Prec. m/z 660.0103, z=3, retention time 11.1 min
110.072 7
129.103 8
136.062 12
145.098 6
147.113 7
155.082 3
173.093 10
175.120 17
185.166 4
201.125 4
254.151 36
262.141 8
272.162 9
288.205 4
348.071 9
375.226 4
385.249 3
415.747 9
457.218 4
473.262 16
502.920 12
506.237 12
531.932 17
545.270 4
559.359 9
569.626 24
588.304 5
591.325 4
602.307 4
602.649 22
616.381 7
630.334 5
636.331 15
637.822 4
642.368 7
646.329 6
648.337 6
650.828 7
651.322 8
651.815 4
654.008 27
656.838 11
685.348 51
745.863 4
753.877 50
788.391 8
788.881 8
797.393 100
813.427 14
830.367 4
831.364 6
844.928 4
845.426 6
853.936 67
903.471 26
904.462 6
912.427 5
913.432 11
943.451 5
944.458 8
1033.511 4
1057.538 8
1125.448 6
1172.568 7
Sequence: ATVLSHGHTEDRDAVLTR
Certainty: secure
Matched intensity: 72%
Bonds covered: 14 of 17
Protein: Uncharacterized protein (DVU_1177, Q72CV6)
Position in protein: 176-193
Species: Nitratidesulfovibrio vulgaris
Measured neutral mass: 1977.009 Da
Marked peaks: 175.120 is y1, 559.359 is y5, 415.747 is y7++, 473.262 is y8++, 588.304 is y10++, 656.838 is y11++, 685.348 is y12++, 753.877 is y13++, 797.393 is y14++, 853.936 is y15++, 569.626 is y15+++, 903.471 is y16++, 602.649 is y16+++, 636.331 is y17+++, 173.093 is b2, 272.162 is b3, 385.249 is b4, 904.462 is b9, 1033.511 is b10, 745.863 is b14++, 1057.538 is y9-NH3, 788.391 is y14-H2O++, 788.881 is y14-NH3++, 844.928 is y15-H2O++, 845.426 is y15-NH3++, 155.082 is b2-H2O, 254.151 is b3-H2O, 591.325 is b6-H2O, 145.098 is a2, 654.008 is prec-H2O+++, 201.125 is internal TV, 110.072 is H immonium

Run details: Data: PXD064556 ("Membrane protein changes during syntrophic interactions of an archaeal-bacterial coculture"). Species in the dataset: Nitratidesulfovibrio vulgaris str. Hildenborough and Methanococcus maripaludis S2. Sample details: material: whole cells; medium: CCMA medium, anaerobic, 37 °C; time: stationary phase. Proteins were subjected to digestion with trypsin. Instrument: Orbitrap Exploris 480 (fragmentation by HCD).